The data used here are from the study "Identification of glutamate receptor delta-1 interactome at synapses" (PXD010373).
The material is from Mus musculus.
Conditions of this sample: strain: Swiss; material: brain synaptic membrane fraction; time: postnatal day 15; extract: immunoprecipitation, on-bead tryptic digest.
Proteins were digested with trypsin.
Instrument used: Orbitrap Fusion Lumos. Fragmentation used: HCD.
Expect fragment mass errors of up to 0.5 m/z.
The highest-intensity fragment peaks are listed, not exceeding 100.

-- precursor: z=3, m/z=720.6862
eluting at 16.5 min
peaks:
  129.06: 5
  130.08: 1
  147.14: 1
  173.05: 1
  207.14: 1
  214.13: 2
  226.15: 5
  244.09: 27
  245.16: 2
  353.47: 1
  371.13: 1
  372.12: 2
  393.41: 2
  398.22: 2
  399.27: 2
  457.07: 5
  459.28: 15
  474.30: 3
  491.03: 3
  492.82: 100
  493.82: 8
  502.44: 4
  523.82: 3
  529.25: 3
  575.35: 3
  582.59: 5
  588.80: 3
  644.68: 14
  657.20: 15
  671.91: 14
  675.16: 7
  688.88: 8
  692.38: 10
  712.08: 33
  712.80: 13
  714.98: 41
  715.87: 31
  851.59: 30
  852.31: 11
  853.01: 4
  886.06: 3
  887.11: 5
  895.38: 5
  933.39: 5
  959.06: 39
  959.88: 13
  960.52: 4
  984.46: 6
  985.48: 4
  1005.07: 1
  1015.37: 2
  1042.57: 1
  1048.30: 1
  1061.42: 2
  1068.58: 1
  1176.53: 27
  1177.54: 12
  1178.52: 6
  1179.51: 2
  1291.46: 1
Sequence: GRQDAGRQDPGSYTPDSKPK
Confidence: 0.90
Elemental formula: C89H142N30O33
Calculated mass: 2159.0356 Da
Precursor error: +0.6 ppm
Matched intensity: 61%
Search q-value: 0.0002
Species: Mus musculus
Fragment assignments: b9²⁺ (492.82) | precursor-H2O³⁺ (714.98) | b18²⁺ (959.06) | b16²⁺ (851.59) | y11 (1176.53) | y2 (244.09) | y4 (459.28) | b19³⁺ (671.91) | y11 isotope (1177.54) | y16²⁺ or b8-NH3 (852.31) | b9 (984.46) | y1-H2O (129.06) | b4 (457.07) | y2-H2O (226.15) | b9 isotope (985.48) | b17-H2O²⁺ (886.06) | y11²⁺ (588.80) | y3 (372.12) | y10-H2O (1061.42) | b2 (214.13)